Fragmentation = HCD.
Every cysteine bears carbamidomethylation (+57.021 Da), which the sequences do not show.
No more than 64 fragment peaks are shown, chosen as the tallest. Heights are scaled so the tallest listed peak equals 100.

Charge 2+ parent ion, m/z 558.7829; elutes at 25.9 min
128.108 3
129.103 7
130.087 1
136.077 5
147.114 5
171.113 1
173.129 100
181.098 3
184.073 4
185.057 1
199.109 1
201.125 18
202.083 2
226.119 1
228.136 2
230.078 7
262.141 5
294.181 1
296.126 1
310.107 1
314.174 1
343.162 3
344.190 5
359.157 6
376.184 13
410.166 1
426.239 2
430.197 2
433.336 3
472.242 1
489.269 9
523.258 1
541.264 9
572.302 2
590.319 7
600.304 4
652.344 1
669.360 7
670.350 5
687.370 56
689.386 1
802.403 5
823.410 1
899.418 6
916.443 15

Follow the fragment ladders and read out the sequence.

The neutral mass of the precursor (m/z 558.7829, 2+) is 1115.551 Da.

The y series is read from the C-terminus and starts from water plus a proton (19.018):
y1 147.114: +128.096 = K
y2 262.141: +115.027 = D
y3 376.184: +114.043 = N
y4 489.269: +113.085 = L/I
y5 590.319: +101.050 = T
y6 687.370: +97.051 = P
y7 802.403: +115.033 = D
y8 916.443: +114.040 = N
Step from the final y ion to the whole peptide (MH+): 200.12 = perhaps L/I + S, or T + V (order unknown)

b series, N-terminal residue first, counted from a proton (1.007):
b2 201.125: +200.118 = perhaps L/I + S, or T + V (order unknown)
b4 430.197: +229.072 = perhaps D + N (order unknown)

Combined: [200.118]NDPTLNDK. These steps give only the mass of each gap. Read L as L or I.

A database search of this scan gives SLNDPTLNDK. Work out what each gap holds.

SL weighs 200.116, for the gap of 200.118.
Peptide mass: 1115.546 Da (calculated).

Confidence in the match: very strong
Ion assignments: 147.114 y1, 262.141 y2, 376.184 y3, 489.269 y4, 590.319 y5, 687.370 y6, 344.190 y6(2+), 802.403 y7, 916.443 y8, 201.125 b2, 430.197 b4, 129.103 y1-H2O, 130.087 y1-NH3, 359.157 y3-NH3, 472.242 y4-NH3, 572.302 y5-H2O, 669.360 y6-H2O, 670.350 y6-NH3, 899.418 y8-NH3, 173.129 a2, 171.113 internal PT-CO, 181.098 internal PT-H2O, 199.109 internal PT, 202.083 internal ND-CO, 228.136 internal LN, 230.078 internal ND, 343.162 internal LND, 426.239 internal PTLN, 541.264 internal PTLND